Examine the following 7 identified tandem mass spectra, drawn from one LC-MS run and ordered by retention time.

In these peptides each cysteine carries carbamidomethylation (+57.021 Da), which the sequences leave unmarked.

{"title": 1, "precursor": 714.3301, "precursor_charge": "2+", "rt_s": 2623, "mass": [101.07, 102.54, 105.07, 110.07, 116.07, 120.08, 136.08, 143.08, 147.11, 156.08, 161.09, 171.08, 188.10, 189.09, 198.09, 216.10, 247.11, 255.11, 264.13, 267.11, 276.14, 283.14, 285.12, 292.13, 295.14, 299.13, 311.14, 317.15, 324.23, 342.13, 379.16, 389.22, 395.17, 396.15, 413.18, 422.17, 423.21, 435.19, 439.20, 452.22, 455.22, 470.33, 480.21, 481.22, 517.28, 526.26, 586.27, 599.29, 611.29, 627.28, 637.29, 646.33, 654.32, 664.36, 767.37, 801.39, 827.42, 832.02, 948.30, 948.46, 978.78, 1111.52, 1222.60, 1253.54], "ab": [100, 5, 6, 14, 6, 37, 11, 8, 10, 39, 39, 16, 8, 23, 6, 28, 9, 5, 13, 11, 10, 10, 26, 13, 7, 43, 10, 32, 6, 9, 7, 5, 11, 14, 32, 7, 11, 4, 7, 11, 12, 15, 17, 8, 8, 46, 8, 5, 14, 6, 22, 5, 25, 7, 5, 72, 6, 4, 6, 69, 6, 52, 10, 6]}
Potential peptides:
* TSQYFFQLQEH, 0.99
Elemental formula: C66H90N16O20; Explained intensity: 81%; Bonds covered: 9 of 10; Source protein: Stabilin-2 (STAB2, Q8WWQ8); Organism: Homo sapiens
Explained peaks:
156.08  y1+
285.12  y2+
413.18  y3+
526.26  y4+
654.32  y5+
801.39  y6+
948.46  y7+
1111.52  y8+
189.09  b2+
317.15  b3+
480.21  b4+
627.28  b5+
267.11  y2-H2O+
395.17  y3-H2O+
396.15  y3-NH3+
637.29  y5-NH3+
611.29  y9-H2O++
171.08  b2-H2O+
299.13  b3-H2O+
161.09  a2+
599.29  a5+
188.10  internal-SQ-CO
198.09  internal-SQ-H2O
216.10  internal-SQ
264.13  internal-QY-CO
276.14  internal-FQ
283.14  internal-YF-CO
292.13  internal-QY
295.14  internal-FF
311.14  internal-YF
379.16  internal-SQY
389.22  internal-FQL
101.07  immonium Q
110.07  immonium H
120.08  immonium F
136.08  immonium Y

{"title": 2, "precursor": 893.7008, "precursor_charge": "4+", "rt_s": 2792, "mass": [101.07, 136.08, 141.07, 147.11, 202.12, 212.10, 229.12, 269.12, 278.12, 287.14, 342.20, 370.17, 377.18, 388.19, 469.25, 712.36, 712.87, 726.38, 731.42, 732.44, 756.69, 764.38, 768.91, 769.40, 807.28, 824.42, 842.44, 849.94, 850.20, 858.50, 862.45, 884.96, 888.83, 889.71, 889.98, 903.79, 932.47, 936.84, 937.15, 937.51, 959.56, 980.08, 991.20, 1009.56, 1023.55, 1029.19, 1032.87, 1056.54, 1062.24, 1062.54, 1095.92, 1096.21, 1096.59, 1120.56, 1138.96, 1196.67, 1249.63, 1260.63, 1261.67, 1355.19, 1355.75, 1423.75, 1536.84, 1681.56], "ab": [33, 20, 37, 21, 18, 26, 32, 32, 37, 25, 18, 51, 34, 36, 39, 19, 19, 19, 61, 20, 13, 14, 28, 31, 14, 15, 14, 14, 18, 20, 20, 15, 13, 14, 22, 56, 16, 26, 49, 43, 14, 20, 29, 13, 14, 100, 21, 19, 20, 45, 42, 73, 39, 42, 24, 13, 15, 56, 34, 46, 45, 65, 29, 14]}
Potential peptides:
* GTQTVNYVPSREGPYSISVLYGDEEVPRSPFK, 0.90
Elemental formula: C160H243N41O52; Explained intensity: 40%; Bonds covered: 11 of 31; Source protein: Filamin-A (FLNA, P21333); Organism: Homo sapiens
Explained peaks:
147.11  y1+
731.42  y6+
1260.63  y11+
712.36  y12++
1120.56  y20++
842.44  y22+++
1355.19  y24++
903.79  y24+++
1029.19  y27+++
287.14  b3+
388.19  b4+
764.38  b7+
141.07  b2-H2O+
269.12  b3-H2O+
370.17  b4-H2O+
469.25  b5-H2O+
377.18  internal-VNY
101.07  immonium Q
136.08  immonium Y
712.87  y12++ iso1

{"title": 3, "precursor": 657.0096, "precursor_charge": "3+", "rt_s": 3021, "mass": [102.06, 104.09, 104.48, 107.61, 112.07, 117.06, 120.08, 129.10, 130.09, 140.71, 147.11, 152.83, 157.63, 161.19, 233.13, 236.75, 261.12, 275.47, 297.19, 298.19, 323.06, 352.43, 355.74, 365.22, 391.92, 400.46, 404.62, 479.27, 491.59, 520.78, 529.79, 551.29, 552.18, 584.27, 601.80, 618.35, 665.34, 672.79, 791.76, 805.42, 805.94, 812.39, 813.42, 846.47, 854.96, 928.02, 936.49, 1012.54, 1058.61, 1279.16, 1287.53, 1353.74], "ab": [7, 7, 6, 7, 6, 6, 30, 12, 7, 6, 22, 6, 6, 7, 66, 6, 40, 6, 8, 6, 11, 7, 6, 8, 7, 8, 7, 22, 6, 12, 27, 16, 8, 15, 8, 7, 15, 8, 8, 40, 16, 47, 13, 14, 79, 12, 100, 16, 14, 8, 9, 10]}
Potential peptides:
* PYVQRLAETVFNFQEK, 0.90
Elemental formula: C91H137N23O26; Explained intensity: 60%; Bonds covered: 7 of 15; Source protein: Cytoplasmic dynein 1 heavy chain 1 (DYNC1H1, Q14204); Organism: Homo sapiens
Explained peaks:
147.11  y1+
812.39  y6+
805.42  y13++
854.96  y14++
936.49  y15++
261.12  b2+
479.27  b8++
529.79  b9++
129.10  y1-H2O+
130.09  y1-NH3+
520.78  b9-H2O++
233.13  a2+
102.06  immonium E
120.08  immonium F

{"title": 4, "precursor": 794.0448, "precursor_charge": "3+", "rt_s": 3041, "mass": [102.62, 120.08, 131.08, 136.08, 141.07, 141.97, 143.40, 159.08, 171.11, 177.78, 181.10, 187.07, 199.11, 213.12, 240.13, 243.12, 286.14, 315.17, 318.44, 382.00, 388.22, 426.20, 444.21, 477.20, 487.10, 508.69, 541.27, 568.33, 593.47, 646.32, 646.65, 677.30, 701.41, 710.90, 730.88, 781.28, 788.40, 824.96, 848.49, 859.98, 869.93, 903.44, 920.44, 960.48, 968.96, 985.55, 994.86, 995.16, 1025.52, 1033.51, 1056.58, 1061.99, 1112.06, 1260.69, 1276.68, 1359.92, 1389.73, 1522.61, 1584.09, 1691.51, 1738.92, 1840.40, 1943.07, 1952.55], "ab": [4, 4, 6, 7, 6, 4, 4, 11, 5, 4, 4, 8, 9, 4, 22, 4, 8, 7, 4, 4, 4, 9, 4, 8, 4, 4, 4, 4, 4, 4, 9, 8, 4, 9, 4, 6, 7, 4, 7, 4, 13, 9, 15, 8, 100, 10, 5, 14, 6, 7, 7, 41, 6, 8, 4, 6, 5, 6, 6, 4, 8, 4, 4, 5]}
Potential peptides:
* GTVGEPTYDAEFQHFLRGNEI, 0.90
Elemental formula: C106H154N28O35; Explained intensity: 54%; Bonds covered: 7 of 20; Source protein: Cytoplasmic dynein 1 heavy chain 1 (DYNC1H1, Q14204); Organism: Homo sapiens
Explained peaks:
730.88  y12++
788.40  y13++
920.44  y15++
968.96  y16++
1061.99  y18++
159.08  b2+
315.17  b4+
444.21  b5+
541.27  b6+
286.14  y5-NH3++
141.07  b2-H2O+
240.13  b3-H2O+
426.20  b5-H2O+
131.08  a2+
171.11  internal-PT-CO
181.10  internal-PT-H2O
187.07  internal-GE
199.11  internal-PT
477.20  internal-PTYD
120.08  immonium F
136.08  immonium Y

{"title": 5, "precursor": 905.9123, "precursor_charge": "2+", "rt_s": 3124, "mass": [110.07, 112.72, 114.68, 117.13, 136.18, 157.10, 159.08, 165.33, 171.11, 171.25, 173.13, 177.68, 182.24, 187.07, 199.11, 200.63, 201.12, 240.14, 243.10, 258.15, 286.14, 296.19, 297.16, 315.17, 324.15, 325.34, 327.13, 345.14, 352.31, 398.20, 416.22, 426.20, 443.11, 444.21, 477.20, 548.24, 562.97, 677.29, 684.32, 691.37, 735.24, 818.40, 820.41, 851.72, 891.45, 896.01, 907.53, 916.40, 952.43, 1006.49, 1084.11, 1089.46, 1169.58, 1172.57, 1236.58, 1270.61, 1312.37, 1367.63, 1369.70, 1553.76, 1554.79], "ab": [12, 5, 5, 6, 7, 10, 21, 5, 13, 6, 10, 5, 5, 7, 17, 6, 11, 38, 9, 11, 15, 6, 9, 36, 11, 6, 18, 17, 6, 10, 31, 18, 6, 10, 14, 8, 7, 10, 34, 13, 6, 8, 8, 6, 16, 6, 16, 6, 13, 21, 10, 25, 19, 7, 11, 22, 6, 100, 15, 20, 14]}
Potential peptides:
* GTVGEPTYDAEFQHFL, 0.90
Elemental formula: C83H115N19O27; Explained intensity: 51%; Bonds covered: 7 of 15; Source protein: Cytoplasmic dynein 1 heavy chain 1 (DYNC1H1, Q14204); Organism: Homo sapiens
Explained peaks:
416.22  y3+
820.41  y6+
891.45  y7+
1367.63  y11+
684.32  y11++
159.08  b2+
258.15  b3+
315.17  b4+
444.21  b5+
240.14  b3-H2O+
297.16  b4-H2O+
426.20  b5-H2O+
157.10  internal-VG
171.11  internal-PT-CO
173.13  internal-TV-CO
187.07  internal-GE
199.11  internal-PT
201.12  internal-TV
286.14  internal-VGE
548.24  internal-PTYDA
110.07  immonium H

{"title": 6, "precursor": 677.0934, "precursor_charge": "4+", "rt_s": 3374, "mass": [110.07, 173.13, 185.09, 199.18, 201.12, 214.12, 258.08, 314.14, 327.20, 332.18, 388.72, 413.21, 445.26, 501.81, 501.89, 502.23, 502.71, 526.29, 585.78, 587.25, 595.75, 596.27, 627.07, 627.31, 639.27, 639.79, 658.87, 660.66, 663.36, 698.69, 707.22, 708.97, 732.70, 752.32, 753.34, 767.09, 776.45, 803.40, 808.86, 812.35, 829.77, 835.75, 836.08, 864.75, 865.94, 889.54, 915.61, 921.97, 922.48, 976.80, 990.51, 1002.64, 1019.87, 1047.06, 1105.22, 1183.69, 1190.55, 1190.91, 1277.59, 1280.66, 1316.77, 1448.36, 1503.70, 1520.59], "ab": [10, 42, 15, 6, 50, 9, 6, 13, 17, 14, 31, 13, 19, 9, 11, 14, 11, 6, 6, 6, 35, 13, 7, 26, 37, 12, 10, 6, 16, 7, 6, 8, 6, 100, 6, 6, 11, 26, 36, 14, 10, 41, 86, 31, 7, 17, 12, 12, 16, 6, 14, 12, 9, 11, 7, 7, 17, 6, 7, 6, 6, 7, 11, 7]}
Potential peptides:
* ISPDTVLHLILPESPGSHEESREY, 0.90
Elemental formula: C119H185N31O41; Explained intensity: 56%; Bonds covered: 10 of 23; Source protein: E3 ubiquitin-protein ligase RNF213 (RNF213, Q63HN8); Organism: Homo sapiens
Explained peaks:
812.35  y6+
595.75  y10++
639.27  y11++
752.32  y13++
501.89  y13+++
808.86  y14++
660.66  y17+++
803.40  y21+++
835.75  y22+++
864.75  y23+++
201.12  b2+
413.21  b4+
587.25  y10-NH3++
173.13  a2+
185.09  internal-SP
314.14  internal-PDT
502.23  internal-EESR
526.29  internal-PDTVL
110.07  immonium H
836.08  y22+++ iso1

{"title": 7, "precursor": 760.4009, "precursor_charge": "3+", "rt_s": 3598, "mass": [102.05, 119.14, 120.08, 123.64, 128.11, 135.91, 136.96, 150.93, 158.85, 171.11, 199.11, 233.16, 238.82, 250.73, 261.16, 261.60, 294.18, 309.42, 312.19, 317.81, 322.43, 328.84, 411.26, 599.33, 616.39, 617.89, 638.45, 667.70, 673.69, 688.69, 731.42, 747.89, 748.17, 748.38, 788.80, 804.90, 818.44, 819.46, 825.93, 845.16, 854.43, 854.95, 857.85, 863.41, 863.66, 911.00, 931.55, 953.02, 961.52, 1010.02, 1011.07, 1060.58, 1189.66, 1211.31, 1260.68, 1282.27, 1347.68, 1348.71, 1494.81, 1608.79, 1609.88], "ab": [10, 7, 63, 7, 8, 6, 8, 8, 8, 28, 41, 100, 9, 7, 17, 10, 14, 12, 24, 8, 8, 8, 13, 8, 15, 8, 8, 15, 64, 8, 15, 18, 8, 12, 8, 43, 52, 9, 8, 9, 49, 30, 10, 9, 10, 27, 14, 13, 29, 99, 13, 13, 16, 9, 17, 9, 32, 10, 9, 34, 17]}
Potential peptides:
* FIPTIVNFSAEEISDAIREK, 0.90
Elemental formula: C103H163N25O33; Explained intensity: 57%; Bonds covered: 5 of 19; Source protein: Cytoplasmic dynein 1 heavy chain 1 (DYNC1H1, Q14204); Organism: Homo sapiens
Explained peaks:
818.44  y7+
1347.68  y12+
1608.79  y14+
804.90  y14++
854.43  y15++
1010.02  y18++
673.69  y18+++
261.16  b2+
233.16  a2+
171.11  internal-PT-CO
199.11  internal-PT
294.18  internal-IPT-H2O
312.19  internal-IPT
411.26  internal-PTIV
102.05  immonium E
120.08  immonium F

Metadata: Sample from Homo sapiens. Dissociation method: HCD.